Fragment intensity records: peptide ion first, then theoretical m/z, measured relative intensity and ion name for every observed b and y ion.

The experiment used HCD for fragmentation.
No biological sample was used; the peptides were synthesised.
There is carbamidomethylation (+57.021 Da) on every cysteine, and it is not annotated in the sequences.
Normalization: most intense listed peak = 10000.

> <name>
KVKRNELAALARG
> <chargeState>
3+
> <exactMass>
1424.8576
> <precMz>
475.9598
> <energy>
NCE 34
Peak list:
208.634:58 y4(2+)
228.171:306 b2
232.140:115 y2
244.153:40 y5(2+)
256.687:62 b4(2+)
279.672:50 y6(2+)
303.178:979 y3
313.708:131 b5(2+)
356.266:35 b3
378.230:670 b6(2+)
416.262:1898 y4
434.772:1116 b7(2+)
470.290:4214 b8(2+)
487.299:3694 y5
505.809:505 b9(2+)
535.807:938 y10(2+)
558.336:5254 y6
562.351:310 b10(2+)
597.870:85 b11(2+)
599.854:8335 y11(2+)
649.389:10000 y12(2+)
671.420:1029 y7
755.452:288 b6
800.462:200 y8
868.536:145 b7
914.505:388 y9
939.573:98 b8
1010.611:71 b9
END

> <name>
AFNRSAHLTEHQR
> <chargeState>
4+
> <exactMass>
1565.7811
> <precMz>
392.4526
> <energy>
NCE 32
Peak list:
175.119:2491 y1
219.113:385 b2
220.622:1692 y3(2+)
245.132:110 b4(2+)
285.143:152 y4(2+)
288.648:73 b5(2+)
303.178:3718 y2
307.495:721 y7(3+)
335.667:1702 y5(2+)
360.184:79 y9(3+)
392.209:1881 y6(2+)
392.696:1771 b7(2+)
440.236:4702 y3
449.238:466 b8(2+)
450.232:2142 y11(3+)
460.738:972 y7(2+)
489.257:365 b4
499.255:3313 y12(3+)
499.762:400 b9(2+)
539.773:303 y9(2+)
564.283:173 b10(2+)
569.279:3979 y4
576.289:2566 b5
617.824:76 y10(2+)
647.326:1558 b6
670.327:10000 y5
674.845:273 y11(2+)
783.411:2925 y6
920.470:140 y7
END

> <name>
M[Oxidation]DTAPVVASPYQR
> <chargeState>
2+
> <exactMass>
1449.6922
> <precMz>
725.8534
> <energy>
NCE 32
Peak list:
175.119:372 y1
263.070:4292 b2
303.178:102 y2
364.117:2190 b3
435.154:776 b4
466.241:66 y3
508.780:500 y9(2+)
532.207:106 b5
544.298:49 y10(2+)
563.294:1228 y4
631.276:115 b6
650.326:1653 y5
721.363:2646 y6
730.344:92 b7
801.381:39 b8
820.431:2355 y7
888.413:12 b9
919.500:684 y8
1016.552:10000 y9
1087.589:1359 y10
1188.637:536 y11
1303.664:150 y12
END

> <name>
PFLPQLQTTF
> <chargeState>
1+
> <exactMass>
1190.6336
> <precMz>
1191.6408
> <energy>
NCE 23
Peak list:
245.128:58 b2
358.213:274 b3
368.182:26 y3
455.265:127 b4
496.240:119 y4
583.324:1218 b5
609.324:183 y5
696.408:3271 b6
737.383:50 y6
824.466:3652 b7
834.436:10000 y7
925.514:2216 b8
947.520:1660 y8
1026.562:2450 b9
1094.588:78 y9
END